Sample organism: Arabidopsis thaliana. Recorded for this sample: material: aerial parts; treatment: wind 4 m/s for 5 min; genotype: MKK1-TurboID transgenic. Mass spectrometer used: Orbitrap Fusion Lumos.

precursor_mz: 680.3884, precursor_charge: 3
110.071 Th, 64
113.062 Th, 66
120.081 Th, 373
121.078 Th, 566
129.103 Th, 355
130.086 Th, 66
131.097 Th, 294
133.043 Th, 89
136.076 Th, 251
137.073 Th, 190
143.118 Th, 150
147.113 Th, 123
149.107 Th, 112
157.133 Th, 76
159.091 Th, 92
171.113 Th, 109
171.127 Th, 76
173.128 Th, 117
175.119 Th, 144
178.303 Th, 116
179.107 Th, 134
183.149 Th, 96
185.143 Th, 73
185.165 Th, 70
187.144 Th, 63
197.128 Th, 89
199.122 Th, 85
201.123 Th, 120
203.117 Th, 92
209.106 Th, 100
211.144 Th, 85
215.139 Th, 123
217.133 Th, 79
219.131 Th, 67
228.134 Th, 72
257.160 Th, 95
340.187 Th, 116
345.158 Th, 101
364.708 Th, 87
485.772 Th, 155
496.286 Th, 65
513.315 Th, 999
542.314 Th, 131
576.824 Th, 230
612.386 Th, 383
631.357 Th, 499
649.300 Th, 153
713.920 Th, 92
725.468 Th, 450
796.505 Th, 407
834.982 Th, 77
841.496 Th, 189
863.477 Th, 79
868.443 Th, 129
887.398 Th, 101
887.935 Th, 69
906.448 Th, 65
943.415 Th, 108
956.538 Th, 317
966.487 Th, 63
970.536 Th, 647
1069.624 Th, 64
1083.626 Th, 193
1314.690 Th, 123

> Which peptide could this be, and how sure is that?
- RPTYIPLELC(cam)ALVPLQR	0.99

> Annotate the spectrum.
y1 +R 175.12 | y4 +PLQ 513.32 | y4(2+) 257.16 | y5 +V 612.39 | y6 +L 725.47 | y7 +A 796.51 | y8 +C(cam) 956.54 | y9 +L 1069.62 | b5 631.36 | b6(2+) +P 364.71 | b7 +L 841.50 | b8 +E 970.54 | b8(2+) 485.77 | b9 +L 1083.63 | b9(2+) 542.31 | b11 +C(cam)A 1314.69 | y4-NH3 496.29 | int IP-CO 183.15 | int VP 197.13 | int IP 211.14 | int PLE 340.19 | int LC(cam)A 345.16 | Imm-C(cam) 133.04 | Imm-Y 136.08

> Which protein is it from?
Protein argonaute 4 (AGO4, Q9ZVD5), residues 395 to 411.

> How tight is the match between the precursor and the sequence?
theoretical_mz=680.3872; error=+1.8 ppm.

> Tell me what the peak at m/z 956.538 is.
m/z 956.538 is due to y8, that is, the last 8 residues (CALVPLQR), charge 1+.